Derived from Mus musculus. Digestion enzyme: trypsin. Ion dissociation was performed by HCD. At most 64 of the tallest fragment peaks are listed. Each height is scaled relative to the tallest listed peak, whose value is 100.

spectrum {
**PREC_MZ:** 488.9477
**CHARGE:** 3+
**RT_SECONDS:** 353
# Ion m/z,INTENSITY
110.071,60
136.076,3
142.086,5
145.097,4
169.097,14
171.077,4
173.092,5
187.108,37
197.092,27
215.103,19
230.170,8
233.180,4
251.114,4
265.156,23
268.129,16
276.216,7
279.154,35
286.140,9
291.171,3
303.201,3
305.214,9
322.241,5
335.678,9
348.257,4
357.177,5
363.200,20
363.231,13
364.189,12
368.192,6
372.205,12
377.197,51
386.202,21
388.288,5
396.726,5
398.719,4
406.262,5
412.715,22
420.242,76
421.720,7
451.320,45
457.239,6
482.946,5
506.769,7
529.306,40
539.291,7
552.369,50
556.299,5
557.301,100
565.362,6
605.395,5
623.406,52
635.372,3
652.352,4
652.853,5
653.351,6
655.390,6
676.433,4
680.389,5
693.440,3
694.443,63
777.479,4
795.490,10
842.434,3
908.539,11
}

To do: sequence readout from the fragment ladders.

The neutral mass of the precursor (m/z 488.9477, 3+) is 1463.821 Da.

With water plus a proton (19.018) as the starting point, the y ladder from the C-terminus reads:
y1 451.320: +432.302 = K(+304.21)
y2 552.369: +101.049 = T
y3 623.406: +71.037 = A
y4 694.443: +71.037 = A
y5 795.490: +101.047 = T
y6 908.539: +113.049 = P(+15.99)
Last y ion to whole peptide (MH+): 556.29 = a mass that would fit D + H, after taking off the terminal +304.21

b ladder from the N-terminus, baseline proton = 1.007:
b1 420.242: +419.235 = D with the terminal +304.21
b2 557.301: +137.059 = H
b ion 842.434: +285.133 = a mass that would fit E + R, or V + W
Subtracting water and the last b ion from MH+: 604.38 = an open gap

[+304.2071]-DHP[+15.9949]TAATK[+304.2071] matches; calculated mass 1463.823 Da.

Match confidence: 90%
Peaks accounted for: 451.320 = y1 | 552.369 = y2 | 623.406 = y3 | 694.443 = y4 | 795.490 = y5 | 908.539 = y6 | 420.242 = b1 | 557.301 = b2 | 279.154 = b2++ | 335.678 = b3++ | 386.202 = b4++ | 842.434 = b5 | 421.720 = b5++ | 457.239 = b6++ | 605.395 = y3-H2O | 303.201 = y3-H2O++ | 676.433 = y4-H2O | 777.479 = y5-H2O | 539.291 = b2-H2O | 377.197 = b4-H2O++ | 412.715 = b5-H2O++ | 529.306 = a2 | 482.946 = precursor-H2O+++ | 145.097 = internal TA-CO | 173.092 = internal TA | 187.108 = internal P[+15.9949]T-CO | 197.092 = internal P[+15.9949]T-H2O | 215.103 = internal P[+15.9949]T | 251.114 = internal HP[+15.9949] | 268.129 = internal P[+15.9949]TA-H2O | 286.140 = internal P[+15.9949]TA | 357.177 = internal P[+15.9949]TAA | 110.071 = immonium H | 305.214 = cleaved tag